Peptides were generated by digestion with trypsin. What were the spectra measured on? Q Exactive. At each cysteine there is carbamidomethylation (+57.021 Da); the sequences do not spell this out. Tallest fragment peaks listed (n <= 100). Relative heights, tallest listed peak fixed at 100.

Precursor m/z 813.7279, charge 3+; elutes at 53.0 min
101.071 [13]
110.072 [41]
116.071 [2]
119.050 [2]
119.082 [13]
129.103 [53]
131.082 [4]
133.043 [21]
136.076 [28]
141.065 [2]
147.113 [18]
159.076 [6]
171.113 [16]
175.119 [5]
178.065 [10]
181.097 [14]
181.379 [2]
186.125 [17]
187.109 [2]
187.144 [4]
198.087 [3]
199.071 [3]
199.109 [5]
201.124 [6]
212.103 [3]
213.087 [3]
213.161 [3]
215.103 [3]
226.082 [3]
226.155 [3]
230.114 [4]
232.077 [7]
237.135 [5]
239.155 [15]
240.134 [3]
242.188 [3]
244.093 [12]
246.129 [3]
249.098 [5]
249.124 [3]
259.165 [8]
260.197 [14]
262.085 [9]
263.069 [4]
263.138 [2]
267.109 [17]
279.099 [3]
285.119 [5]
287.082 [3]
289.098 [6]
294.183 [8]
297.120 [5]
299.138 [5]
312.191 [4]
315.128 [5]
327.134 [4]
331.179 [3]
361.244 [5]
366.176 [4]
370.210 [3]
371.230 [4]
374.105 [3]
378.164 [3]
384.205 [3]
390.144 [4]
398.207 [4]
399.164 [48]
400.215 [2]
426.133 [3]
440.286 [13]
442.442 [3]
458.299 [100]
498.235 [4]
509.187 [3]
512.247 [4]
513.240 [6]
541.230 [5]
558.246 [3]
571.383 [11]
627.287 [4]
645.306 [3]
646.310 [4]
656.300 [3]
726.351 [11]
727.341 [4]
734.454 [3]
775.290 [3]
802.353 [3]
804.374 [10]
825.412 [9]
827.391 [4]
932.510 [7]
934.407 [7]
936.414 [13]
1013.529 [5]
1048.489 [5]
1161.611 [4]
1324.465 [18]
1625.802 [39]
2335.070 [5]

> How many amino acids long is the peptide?
A total of 20 residues.

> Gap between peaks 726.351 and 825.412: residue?
The two peaks differ by 99.061; this matches valine (V), residue mass 99.068.

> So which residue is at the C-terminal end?
K (lysine).

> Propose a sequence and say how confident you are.
GKYYDVVTCQTQDM[+15.9949]YLPTLK
Assignment confidence: 0.99

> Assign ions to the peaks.
101.071: imm. Q; 129.103: y1-H2O; 133.043: imm. C(cam); 136.076: imm. Y; 147.113: y1; 186.125: b2; 242.188: y2-H2O; 260.197: y2; 294.183: internal-LPT-H2O; 312.191: internal-LPT; 331.179: b3-H2O; 361.244: y3; 378.164: internal-YDV; 390.144: internal-TCQ; 426.133: internal-DM[+15.9949]Y; 440.286: y4-H2O; 458.299: y4; 512.247: b4; 541.230: internal-YYDV; 571.383: y5; 627.287: b5; 726.351: b6; 734.454: y6; 825.412: b7; 932.510: y8-CH4SO

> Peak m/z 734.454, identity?
m/z 734.454 is y6: the last 6 residues (YLPTLK), charge 1+.